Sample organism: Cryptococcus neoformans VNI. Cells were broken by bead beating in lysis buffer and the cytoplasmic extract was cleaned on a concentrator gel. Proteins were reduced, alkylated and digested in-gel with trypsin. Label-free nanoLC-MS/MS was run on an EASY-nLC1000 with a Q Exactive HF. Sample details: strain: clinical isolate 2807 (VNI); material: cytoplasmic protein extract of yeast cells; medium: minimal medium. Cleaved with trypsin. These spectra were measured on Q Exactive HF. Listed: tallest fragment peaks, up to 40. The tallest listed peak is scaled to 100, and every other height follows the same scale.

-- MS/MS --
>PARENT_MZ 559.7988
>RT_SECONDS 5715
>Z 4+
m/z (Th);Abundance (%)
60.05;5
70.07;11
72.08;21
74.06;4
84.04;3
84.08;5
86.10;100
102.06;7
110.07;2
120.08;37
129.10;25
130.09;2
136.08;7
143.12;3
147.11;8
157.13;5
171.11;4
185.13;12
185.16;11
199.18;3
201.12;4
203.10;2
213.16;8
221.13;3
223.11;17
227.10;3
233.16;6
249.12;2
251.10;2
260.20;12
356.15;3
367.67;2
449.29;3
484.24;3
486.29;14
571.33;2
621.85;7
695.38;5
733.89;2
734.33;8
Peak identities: 147.11 y(1), 74.06 y(1)++, 260.20 y(2), 486.29 y(4), 449.29 y(8)++, 571.33 y(10)++, 621.85 y(11)++, 695.38 y(12)++, 251.10 b(2), 734.33 b(6), 367.67 b(6)++, 129.10 y(1)-H2O, 130.09 y(1)-NH3, 60.05 a(1), 223.11 a(2), 221.13 int. FT-CO, 227.10 int. PE, 249.12 int. FT, 356.15 int. PEE, 484.24 int. KPEE, 70.07 immonium P, 84.04 immonium E-H2O, 84.08 immonium K-NH3, 86.10 immonium L/I, 102.06 immonium E, 120.08 immonium F, 136.08 immonium Y
Suggested sequence: SYKPEELFTEDGKLIPELK - confident
Formula: C103H162N22O33 | Calculated mass: 2235.1675 Da | Precursor error: -0.6 ppm | Explained intensity: 78% | Cleavages seen: 9 of 18 | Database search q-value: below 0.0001 | Residues the ladder does not order: S1-Y2, K3-E6, E10-D11, G12-I15, P16-E17